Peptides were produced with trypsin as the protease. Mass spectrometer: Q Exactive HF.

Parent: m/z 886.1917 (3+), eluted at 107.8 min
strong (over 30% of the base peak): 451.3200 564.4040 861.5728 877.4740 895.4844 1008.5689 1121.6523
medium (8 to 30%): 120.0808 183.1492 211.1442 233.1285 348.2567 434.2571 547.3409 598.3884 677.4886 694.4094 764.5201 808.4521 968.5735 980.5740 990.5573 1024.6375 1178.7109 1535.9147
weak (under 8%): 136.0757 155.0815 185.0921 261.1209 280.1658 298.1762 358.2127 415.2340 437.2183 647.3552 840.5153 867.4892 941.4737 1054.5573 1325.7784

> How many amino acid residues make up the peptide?
It contains 18 residues.

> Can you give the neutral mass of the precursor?
A neutral mass of 2655.553 Da follows from (m/z − 1.00728) × 3.

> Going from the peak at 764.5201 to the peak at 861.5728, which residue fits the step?
Spacing 97.0527 -> proline (P), residue mass 97.0528.

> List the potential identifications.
{"(tmtpro)-ELFNSIIPLFGPYPSLLK(tmtpro)": "high"}

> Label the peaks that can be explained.
451.32  y1
564.40  y2
677.49  y3
764.52  y4
861.57  y5
1024.64  y6
1178.71  y8
1325.78  y9
1535.91  y11
434.26  b1
547.34  b2
694.41  b3
808.45  b4
895.48  b5
1008.57  b6
1121.65  b7
877.47  b5-18
990.56  b6-18
867.49  a5
980.57  a6
155.08  int(GP)
183.15  int(IP-28)
185.09  int(PS)
211.14  int(IP)
233.13  int(PY-28)
261.12  int(PY)
280.17  int(PSL-18)
298.18  int(PSL)
358.21  int(PLF)
415.23  int(PLFG)
120.08  imm(F)
136.08  imm(Y)

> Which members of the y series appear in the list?
y1, y2, y3, y4, y5, y6, y8, y9 and y11.

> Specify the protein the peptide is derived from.
Dedicator of cytokinesis protein 4 (Dock4, A0A8I5ZNR8), residues 1129 to 1146.

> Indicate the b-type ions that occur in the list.
b1, b2, b3, b4, b5, b6 and b7.

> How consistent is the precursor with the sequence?
Theoretical m/z = 886.1918, thus error = -0.2 ppm.